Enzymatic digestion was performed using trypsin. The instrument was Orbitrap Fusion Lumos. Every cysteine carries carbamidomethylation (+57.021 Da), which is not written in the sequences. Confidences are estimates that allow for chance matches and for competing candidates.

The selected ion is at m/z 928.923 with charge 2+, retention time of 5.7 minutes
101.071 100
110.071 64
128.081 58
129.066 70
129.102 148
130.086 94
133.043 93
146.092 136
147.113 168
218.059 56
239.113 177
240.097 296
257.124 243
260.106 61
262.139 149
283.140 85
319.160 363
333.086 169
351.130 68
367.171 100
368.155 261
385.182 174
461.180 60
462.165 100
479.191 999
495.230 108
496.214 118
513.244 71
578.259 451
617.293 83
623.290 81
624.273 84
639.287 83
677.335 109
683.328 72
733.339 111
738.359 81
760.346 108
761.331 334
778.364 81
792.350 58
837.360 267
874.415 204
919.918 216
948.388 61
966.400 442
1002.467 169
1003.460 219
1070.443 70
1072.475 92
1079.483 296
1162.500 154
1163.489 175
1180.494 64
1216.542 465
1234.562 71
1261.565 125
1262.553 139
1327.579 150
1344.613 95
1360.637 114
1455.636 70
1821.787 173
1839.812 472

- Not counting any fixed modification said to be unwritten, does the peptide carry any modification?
  None.

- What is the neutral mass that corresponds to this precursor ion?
  The neutral mass is 1855.831 Da, from (m/z − 1.00728) × 2.

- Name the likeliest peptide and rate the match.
  QQQQQHIECVVCGDK - 99%

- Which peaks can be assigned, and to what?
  {"y1+": 147.113, "y2+": 262.139, "y3+": 319.160, "y4+": 479.191, "y5+": 578.259, "y6+": 677.335, "y7+": 837.360, "y8+": 966.400, "y9+": 1079.483, "y10+": 1216.542, "y11+": 1344.613, "b2+": 257.124, "b3+": 385.182, "b4+": 513.244, "b6+": 778.364, "y1-H2O+": 129.102, "y1-NH3+": 130.086, "y4-H2O+": 461.180, "y4-NH3+": 462.165, "y8-H2O+": 948.388, "y11-NH3+": 1327.579, "y12-NH3+": 1455.636, "y13-NH3++": 792.350, "b2-H2O+": 239.113, "b2-NH3+": 240.097, "b3-H2O+": 367.171, "b3-NH3+": 368.155, "b4-H2O+": 495.230, "b4-NH3+": 496.214, "b5-H2O+": 623.290, "b5-NH3+": 624.273, "b6-H2O+": 760.346, "b6-NH3+": 761.331, "b7-NH3+": 874.415, "b8-H2O+": 1002.467, "b8-NH3+": 1003.460, "b9-H2O+": 1162.500, "b9-NH3+": 1163.489, "b10-H2O+": 1261.565, "b10-NH3+": 1262.553, "b11-H2O+": 1360.637, "a1+": 101.071, "p-H2O++": 919.918, "CG internal": 218.059, "CV internal": 260.106, "CGD internal": 333.086, "Imm-H": 110.071, "Imm-C(cam)": 133.043}

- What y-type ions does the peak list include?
  y1, y2, y3, y4, y5, y6, y7, y8, y9, y10 and y11.

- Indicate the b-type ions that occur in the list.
  b2, b3, b4 and b6.

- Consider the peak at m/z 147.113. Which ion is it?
  Assignment for m/z 147.113: y1+, i.e. the last residue (K), charge 1+.

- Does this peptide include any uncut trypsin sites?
  It has none.